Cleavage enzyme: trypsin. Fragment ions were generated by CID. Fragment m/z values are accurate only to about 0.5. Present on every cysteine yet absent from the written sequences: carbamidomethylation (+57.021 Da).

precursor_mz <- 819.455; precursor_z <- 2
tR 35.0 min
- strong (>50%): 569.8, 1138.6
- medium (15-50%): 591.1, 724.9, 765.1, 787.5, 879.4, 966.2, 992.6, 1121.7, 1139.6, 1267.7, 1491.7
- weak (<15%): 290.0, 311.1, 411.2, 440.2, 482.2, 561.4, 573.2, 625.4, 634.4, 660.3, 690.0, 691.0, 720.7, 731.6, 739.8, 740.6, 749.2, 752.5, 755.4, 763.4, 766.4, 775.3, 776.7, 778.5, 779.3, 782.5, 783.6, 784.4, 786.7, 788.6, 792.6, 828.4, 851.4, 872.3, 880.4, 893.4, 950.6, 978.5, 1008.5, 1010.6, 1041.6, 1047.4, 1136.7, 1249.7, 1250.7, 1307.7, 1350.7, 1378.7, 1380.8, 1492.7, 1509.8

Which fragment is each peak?
573.2 is y6; 660.3 is y7 +S; 828.4 is y9 +PA; 1041.6 is y11 +GR; 1138.6 is y12 +P; 569.8 is y12^2; 1267.7 is y13 +E; 634.4 is y13^2; 1380.8 is y14 +L; 691.0 is y14^2; 740.6 is y15^2 +V; 978.5 is b10; 1136.7 is b12 +SA; 1307.7 is b14 +GN; 1378.7 is b15 +A; 1491.7 is b16 +L; 1121.7 is y12-NH3; 1249.7 is y13-H2O; 482.2 is b5-H2O; 782.5 is a8; 879.4 is a9; 950.6 is a10; 1350.7 is a15; 1139.6 is y12 iso1; 1492.7 is b16 iso1

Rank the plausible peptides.
  ASVLEPGRPASAGNALK	0.99